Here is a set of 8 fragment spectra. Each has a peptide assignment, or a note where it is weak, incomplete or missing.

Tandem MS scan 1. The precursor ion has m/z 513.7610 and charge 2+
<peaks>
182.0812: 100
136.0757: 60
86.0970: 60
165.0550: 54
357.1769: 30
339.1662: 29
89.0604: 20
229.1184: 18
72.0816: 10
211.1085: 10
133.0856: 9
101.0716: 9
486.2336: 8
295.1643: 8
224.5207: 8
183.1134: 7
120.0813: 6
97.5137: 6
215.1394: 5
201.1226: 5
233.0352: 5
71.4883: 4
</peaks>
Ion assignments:
  182.0812 y(1)
  295.1643 y(2)
  229.1184 b(2)
  357.1769 b(3)
  211.1085 b(2)-H2O
  339.1662 b(3)-H2O
  486.2336 b(4)-H2O
  201.1226 a(2)
  72.0816 imm V
  86.0970 imm L/I
  101.0716 imm Q
  120.0813 imm F
  136.0757 imm Y
ID: EVQFVELY
Confidence: 98%
Next best: -
Share of listed intensity explained: 75%
Backbone bonds with an ion: 4 of 7
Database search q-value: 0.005
Termini: one end was not made by the enzyme
Order not fixed by the main ion series: E1-V2, F4-E6

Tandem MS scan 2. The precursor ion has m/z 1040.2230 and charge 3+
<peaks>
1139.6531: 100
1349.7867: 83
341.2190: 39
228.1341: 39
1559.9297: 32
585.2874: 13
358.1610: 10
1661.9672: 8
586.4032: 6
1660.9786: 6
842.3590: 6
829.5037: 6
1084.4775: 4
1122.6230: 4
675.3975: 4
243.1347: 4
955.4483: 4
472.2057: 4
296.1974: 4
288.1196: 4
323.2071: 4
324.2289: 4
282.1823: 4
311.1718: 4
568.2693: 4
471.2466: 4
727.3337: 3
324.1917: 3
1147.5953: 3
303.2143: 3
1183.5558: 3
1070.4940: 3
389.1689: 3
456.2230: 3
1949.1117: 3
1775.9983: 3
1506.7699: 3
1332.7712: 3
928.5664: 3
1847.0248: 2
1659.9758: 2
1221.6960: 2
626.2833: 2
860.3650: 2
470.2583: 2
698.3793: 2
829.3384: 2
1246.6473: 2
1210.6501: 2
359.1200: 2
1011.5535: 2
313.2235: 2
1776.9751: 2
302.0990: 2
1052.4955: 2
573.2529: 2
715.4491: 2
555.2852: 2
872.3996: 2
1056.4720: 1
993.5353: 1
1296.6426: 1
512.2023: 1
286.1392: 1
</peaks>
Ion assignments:
  303.2143 y(2)
  586.4032 y(5)
  715.4491 y(6)
  928.5664 y(8)
  1139.6531 y(10)
  1349.7867 y(12)
  675.3975 y(12) 2+
  1559.9297 y(14)
  1660.9786 y(15)
  1775.9983 y(16)
  1847.0248 y(17)
  228.1341 b(2)
  341.2190 b(3)
  470.2583 b(4)
  585.2874 b(5)
  698.3793 b(6)
  1056.4720 b(10)
  1122.6230 y(10)-NH3
  1332.7712 y(12)-NH3
  323.2071 b(3)-H2O
  324.1917 b(3)-NH3
  568.2693 b(5)-NH3
  313.2235 a(3)
  243.1347 int. IE
  286.1392 int. DIG
  288.1196 int. TAD
  302.0990 int. GDE
  311.1718 int. PNV
  324.2289 int. IPI
  358.1610 int. IED
  359.1200 int. GDEG
  389.1689 int. TADT
  471.2466 int. LIED
ID: NLIEDIGDEGITADTPIPIPNVNEAVLRK with an M+2 precursor
Confidence: 99%
Next best: -
Share of listed intensity explained: 82%
Backbone bonds with an ion: 16 of 28
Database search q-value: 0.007
Order not fixed by the main ion series: N1-L2, G7-G10, I11-T12, P16-I17, P18-I19, P20-N21, V22-N23, A25-L27, R28-K29

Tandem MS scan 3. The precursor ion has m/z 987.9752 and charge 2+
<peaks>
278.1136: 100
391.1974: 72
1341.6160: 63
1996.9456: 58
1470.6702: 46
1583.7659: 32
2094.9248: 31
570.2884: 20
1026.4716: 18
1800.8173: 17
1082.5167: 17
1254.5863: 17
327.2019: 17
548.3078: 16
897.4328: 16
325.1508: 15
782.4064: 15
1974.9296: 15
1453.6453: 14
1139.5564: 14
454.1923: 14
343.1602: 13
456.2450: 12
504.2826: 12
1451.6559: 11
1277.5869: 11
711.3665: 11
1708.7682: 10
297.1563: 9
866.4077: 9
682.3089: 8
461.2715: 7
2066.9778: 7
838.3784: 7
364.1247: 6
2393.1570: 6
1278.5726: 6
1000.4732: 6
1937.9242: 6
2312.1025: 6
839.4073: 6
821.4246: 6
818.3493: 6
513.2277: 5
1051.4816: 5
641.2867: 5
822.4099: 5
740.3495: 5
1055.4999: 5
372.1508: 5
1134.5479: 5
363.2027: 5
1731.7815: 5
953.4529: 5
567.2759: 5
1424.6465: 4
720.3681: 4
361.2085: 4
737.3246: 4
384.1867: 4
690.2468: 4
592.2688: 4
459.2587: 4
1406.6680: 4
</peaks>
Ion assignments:
  461.2715 y(4)
  548.3078 y(5)
  711.3665 y(6)
  782.4064 y(7)
  897.4328 y(8)
  1026.4716 y(9)
  1139.5564 y(10)
  570.2884 y(10) 2+
  1254.5863 y(11)
  1341.6160 y(12)
  1470.6702 y(13)
  1583.7659 y(14)
  278.1136 b(2)
  391.1974 b(3)
  504.2826 b(4)
  720.3681 b(6)
  1453.6453 y(13)-NH3
  818.3493 b(7)-NH3
  363.2027 a(3)
ID: YNIIQ(+0.98)SDLEDAYSSQVK with an M+1 precursor
Confidence: 90%
Next best: -
Share of listed intensity explained: 54%
Backbone bonds with an ion: 12 of 16
Order not fixed by the main ion series: Y1-N2, S14-K17

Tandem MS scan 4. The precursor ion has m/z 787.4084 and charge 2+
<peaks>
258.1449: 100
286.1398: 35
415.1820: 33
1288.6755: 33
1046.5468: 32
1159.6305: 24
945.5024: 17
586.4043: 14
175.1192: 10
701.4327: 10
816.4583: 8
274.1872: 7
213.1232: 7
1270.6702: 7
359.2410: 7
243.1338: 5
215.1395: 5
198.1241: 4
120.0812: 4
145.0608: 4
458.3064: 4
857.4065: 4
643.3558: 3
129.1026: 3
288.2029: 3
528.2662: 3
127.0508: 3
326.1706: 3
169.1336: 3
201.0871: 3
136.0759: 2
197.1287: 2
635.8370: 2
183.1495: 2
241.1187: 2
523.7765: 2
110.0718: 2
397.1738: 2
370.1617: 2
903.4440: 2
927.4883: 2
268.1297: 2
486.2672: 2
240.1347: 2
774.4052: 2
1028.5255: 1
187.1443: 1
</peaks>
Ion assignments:
  175.1192 y(1)
  288.2029 y(2)
  359.2410 y(3)
  458.3064 y(4)
  586.4043 y(5)
  701.4327 y(6)
  816.4583 y(7)
  945.5024 y(8)
  1046.5468 y(9)
  523.7765 y(9) 2+
  1159.6305 y(10)
  1288.6755 y(11)
  286.1398 b(2)
  415.1820 b(3)
  528.2662 b(4)
  927.4883 y(8)-H2O
  1270.6702 y(11)-H2O
  635.8370 y(11)-H2O 2+
  268.1297 b(2)-H2O
  397.1738 b(3)-H2O
  145.0608 a(1)
  258.1449 a(2)
  187.1443 int. LT-CO
  197.1287 int. LT-H2O
  215.1395 int. LT
  243.1338 int. IE
ID: (+57.02)-DIELTEDDKVALR
Confidence: 60%
Next best: D(+57.02)IELTEDDKVALR, 5%
These differ only in where the modification sits.

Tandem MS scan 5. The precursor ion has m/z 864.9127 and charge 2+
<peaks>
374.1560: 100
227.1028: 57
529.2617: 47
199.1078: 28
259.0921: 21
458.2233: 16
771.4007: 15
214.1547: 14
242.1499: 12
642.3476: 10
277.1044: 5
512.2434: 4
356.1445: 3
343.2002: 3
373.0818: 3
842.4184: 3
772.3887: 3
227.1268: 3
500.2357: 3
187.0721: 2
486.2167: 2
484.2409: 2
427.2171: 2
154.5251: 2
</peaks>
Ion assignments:
  277.1044 y(2)
  374.1560 y(3)
  242.1499 b(2)
  343.2002 b(3)
  458.2233 b(4)
  529.2617 b(5)
  642.3476 b(6)
  771.4007 b(7)
  842.4184 b(8)
  259.0921 y(2)-H2O
  356.1445 y(3)-H2O
  214.1547 a(2)
  187.0721 int. DA
  199.1078 int. PE-CO
  227.1028 int. PE
ID: (+57.02)-AITDAIEAGELDVPEE
Confidence: 75%
Next best: -

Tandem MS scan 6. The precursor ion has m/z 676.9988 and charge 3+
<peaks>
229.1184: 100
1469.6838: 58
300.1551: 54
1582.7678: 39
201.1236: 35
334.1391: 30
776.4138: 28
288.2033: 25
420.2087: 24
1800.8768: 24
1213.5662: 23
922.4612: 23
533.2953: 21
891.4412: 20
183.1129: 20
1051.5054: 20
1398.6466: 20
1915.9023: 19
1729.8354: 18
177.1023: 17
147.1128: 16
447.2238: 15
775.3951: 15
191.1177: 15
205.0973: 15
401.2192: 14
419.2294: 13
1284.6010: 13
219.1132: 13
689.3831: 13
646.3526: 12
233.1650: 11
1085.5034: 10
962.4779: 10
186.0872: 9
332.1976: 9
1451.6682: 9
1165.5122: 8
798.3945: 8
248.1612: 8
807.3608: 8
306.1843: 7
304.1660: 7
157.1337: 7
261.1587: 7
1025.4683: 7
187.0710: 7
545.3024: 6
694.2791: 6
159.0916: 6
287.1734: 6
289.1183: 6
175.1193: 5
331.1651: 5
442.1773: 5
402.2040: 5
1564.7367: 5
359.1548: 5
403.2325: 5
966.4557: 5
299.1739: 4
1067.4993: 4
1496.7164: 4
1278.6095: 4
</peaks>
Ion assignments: no ion series assigned
ID: unidentified

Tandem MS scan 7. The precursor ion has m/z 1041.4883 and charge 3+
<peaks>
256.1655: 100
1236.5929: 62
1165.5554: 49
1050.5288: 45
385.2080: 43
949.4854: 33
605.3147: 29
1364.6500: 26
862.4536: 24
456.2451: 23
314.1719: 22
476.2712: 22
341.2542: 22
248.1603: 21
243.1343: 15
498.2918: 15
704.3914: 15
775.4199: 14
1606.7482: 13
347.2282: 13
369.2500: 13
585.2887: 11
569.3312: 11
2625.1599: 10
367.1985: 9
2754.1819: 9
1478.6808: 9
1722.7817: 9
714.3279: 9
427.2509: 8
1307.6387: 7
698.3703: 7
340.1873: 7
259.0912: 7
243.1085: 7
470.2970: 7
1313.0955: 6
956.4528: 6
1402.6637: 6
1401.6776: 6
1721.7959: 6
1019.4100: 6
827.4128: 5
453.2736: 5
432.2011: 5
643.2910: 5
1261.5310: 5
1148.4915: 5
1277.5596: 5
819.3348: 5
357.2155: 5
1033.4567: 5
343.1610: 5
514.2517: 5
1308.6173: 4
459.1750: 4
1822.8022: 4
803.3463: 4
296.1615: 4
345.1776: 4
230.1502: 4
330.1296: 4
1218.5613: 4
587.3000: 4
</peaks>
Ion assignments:
  248.1603 y(2)
  347.2282 y(3)
  476.2712 y(4)
  605.3147 y(5)
  704.3914 y(6)
  775.4199 y(7)
  862.4536 y(8)
  949.4854 y(9)
  1050.5288 y(10)
  1165.5554 y(11)
  1236.5929 y(12)
  1307.6387 y(13)
  1364.6500 y(14)
  1478.6808 y(15)
  1606.7482 y(17)
  1721.7959 y(18)
  1277.5596 y(25) 2+
  2625.1599 y(26)
  1313.0955 y(26) 2+
  2754.1819 y(27)
  256.1655 b(3)
  369.2500 b(4)
  498.2918 b(5)
  569.3312 b(6)
  698.3703 b(7)
  827.4128 b(8)
  956.4528 b(9)
  1401.6776 b(13)
  230.1502 y(2)-H2O
  587.3000 y(5)-H2O
  341.2542 a(4)
  470.2970 a(5)
  243.1085 int. GAN
  243.1343 int. LE
  259.0912 int. EE
  296.1615 int. ALE-H2O
  314.1719 int. ALE
  330.1296 int. EAE
  345.1776 int. TDK
  385.2080 int. AALE
  459.1750 int. EAEE
ID: IAALEAEEETDKTN(+0.98)GANGAADTSSAVEEVTK
Confidence: 90%
Next best: -
Share of listed intensity explained: 82%
Backbone bonds with an ion: 23 of 30
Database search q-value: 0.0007
Order not fixed by the main ion series: I1-A3, T10-T13, G15-A16, T30-K31

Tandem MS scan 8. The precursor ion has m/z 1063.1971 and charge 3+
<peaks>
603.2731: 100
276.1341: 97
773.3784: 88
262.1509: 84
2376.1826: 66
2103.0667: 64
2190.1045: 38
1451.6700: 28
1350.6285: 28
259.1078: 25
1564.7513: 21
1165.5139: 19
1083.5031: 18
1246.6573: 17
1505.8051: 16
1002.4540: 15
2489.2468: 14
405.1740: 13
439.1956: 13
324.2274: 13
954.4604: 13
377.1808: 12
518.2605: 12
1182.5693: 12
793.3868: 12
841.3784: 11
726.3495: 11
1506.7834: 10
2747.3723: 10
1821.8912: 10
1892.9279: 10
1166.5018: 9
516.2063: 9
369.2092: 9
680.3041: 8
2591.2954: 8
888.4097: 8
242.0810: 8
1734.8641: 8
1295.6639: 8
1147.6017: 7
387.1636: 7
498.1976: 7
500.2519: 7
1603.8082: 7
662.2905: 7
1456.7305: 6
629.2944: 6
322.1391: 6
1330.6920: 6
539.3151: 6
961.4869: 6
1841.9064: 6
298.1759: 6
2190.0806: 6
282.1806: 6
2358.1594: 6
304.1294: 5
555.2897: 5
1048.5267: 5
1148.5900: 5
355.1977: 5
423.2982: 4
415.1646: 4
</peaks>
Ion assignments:
  262.1509 y(2)
  377.1808 y(3)
  603.2731 y(5)
  773.3784 y(7)
  888.4097 y(8)
  1002.4540 y(9)
  1165.5139 y(10)
  1350.6285 y(12)
  1451.6700 y(13)
  726.3495 y(13) 2+
  1564.7513 y(14)
  1734.8641 y(16)
  1821.8912 y(17)
  1892.9279 y(18)
  2103.0667 y(20)
  2190.1045 y(21)
  2376.1826 y(22)
  2489.2468 y(23)
  1295.6639 y(24) 2+
  276.1341 b(2)
  439.1956 b(3)
  2358.1594 y(22)-H2O
  259.1078 b(2)-NH3
  680.3041 b(6)-H2O
  793.3868 b(7)-H2O
  282.1806 int. PLA
  298.1759 int. SPL
  304.1294 int. YGT-H2O
  322.1391 int. YGT
  539.3151 int. PLASGL
ID: FQYGTTIWSPLASGLLTGKYNDGIPEDSR with an M+1 precursor
Confidence: 99%
Next best: -
Share of listed intensity explained: 73%
Backbone bonds with an ion: 20 of 28
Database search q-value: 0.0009
Order not fixed by the main ion series: F1-Q2, G4-T5, P10-L11, G14-L15, G18-K19, G23-I24, P25-E26, S28-R29

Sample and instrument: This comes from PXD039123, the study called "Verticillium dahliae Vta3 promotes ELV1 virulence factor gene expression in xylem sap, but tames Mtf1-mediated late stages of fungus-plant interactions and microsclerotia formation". Biological source: Verticillium dahliae JR2. Proteins were proteolysed with trypsin. Instrument = Q Exactive HF. Processing: isotope clusters collapsed and converted to charge 1; other peaks left as measured.